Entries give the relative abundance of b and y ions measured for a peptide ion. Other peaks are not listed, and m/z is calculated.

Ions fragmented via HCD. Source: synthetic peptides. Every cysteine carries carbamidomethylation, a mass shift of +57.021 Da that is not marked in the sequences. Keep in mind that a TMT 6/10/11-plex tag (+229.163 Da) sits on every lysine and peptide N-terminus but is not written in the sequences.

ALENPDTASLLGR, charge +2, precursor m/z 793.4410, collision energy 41
175.119 40 y1
232.140 14 y2
301.207 93 b1
345.224 12 y3
414.291 46 b2
458.309 11 y4
543.334 61 b3
545.341 11 y5
616.378 12 y6
657.377 84 b4
717.425 100 y7
754.430 4 b5
832.452 6 y8
869.457 31 b6
929.505 35 y9
970.504 8 b7
1041.541 7 b8
1043.548 21 y10
1128.573 9 b9
1172.591 12 y11
1241.657 3 b10
1285.675 11 y12

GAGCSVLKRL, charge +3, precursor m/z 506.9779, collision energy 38
132.102 28 y1
287.192 31 b1
288.203 25 y2
323.234 43 y3++
358.229 33 b2
379.776 35 y4++
415.250 40 b3
429.310 16 y5++
472.826 20 y6++
552.842 8 y7++
575.281 47 b4
581.352 25 y8++
616.365 77 b8++
616.871 65 y9++
662.313 100 b5
758.545 7 y4
761.381 40 b6
874.465 11 b7

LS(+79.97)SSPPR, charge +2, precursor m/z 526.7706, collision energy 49
175.119 100 y1
272.172 20 y2
343.254 38 b1
369.224 58 y3
456.257 16 y4
543.289 14 y5